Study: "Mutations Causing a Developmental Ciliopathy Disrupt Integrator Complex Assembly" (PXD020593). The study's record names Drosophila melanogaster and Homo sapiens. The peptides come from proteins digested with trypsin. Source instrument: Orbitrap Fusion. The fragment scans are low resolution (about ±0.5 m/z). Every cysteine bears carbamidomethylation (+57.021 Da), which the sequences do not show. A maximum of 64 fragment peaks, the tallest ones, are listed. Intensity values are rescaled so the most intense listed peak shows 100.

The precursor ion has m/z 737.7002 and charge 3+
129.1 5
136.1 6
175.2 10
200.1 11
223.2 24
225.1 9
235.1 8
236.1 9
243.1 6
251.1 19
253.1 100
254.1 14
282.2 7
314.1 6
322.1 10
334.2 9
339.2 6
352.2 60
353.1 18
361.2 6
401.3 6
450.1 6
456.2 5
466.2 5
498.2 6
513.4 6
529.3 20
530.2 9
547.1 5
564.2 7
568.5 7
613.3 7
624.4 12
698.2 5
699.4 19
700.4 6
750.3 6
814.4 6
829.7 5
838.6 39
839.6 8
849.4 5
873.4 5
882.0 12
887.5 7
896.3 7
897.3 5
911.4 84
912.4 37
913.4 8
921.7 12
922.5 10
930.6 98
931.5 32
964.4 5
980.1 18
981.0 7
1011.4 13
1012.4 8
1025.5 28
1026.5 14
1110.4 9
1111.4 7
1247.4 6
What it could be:
* DHVPSPALFHVDNNGLHWR, probability 0.99
Molecular formula: C100H143N31O27; Theoretical neutral mass: 2210.0770 Da; Share of listed intensity explained: 51%; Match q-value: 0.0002; Measured neutral mass: 2210.079 Da
What each peak is:
175.2 y1
225.1 a2 or b4^2
235.1 b2-H2O
253.1 b2
334.2 b3-H2O
352.2 b3
353.1 b3+i
361.2 y2
498.2 y3
624.4 y10^2
698.2 y11^2
699.4 y18^3
838.6 y14^2
882.0 y15^2
896.3 y7
897.3 y7+i
921.7 y16-H2O^2
930.6 y16^2
964.4 b9
980.1 y17^2
1011.4 y8
1012.4 y8+i
1110.4 y9
1111.4 y9+i
1247.4 y10